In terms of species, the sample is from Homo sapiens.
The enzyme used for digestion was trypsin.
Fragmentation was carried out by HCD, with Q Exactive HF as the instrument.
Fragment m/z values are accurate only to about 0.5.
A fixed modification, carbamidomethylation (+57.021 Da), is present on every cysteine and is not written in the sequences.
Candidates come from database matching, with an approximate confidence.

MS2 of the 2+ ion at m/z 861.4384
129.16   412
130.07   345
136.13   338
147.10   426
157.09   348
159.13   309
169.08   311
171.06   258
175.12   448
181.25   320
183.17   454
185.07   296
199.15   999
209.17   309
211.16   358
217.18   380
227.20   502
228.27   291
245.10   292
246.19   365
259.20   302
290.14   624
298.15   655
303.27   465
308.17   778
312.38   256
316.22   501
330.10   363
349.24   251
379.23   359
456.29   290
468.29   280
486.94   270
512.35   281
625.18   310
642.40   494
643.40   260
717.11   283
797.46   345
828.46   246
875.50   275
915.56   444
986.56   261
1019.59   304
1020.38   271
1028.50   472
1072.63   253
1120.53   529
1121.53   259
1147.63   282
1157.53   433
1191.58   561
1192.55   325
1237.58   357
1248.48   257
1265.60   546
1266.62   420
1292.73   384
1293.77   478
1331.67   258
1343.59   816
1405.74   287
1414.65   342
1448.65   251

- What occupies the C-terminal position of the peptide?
  The residue is arginine (R).

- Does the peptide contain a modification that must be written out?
  No.

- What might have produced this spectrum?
  GLHAWEISWPLEQR
Est. probability: 99%

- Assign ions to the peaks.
  1343.59  y10
308.17  b3
290.14  b3-H2O
642.40  y5
1028.50  y8
303.27  y2
175.12  y1
915.56  y7
1157.53  y9
379.23  b4
157.09  y1-H2O
1414.65  y11
159.13  immonium W
643.40  y5 iso1
171.06  b2
828.46  y6

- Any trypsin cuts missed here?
  No missed sites.

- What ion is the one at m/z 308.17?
  The signal at m/z 308.17 corresponds to b3, namely the first 3 residues (GLH), charge 1+.

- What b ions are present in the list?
  b2, b3 and b4.

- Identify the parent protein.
  SPRY domain-containing SOCS box protein 2 (SPSB2, Q99619), residues 87 to 100.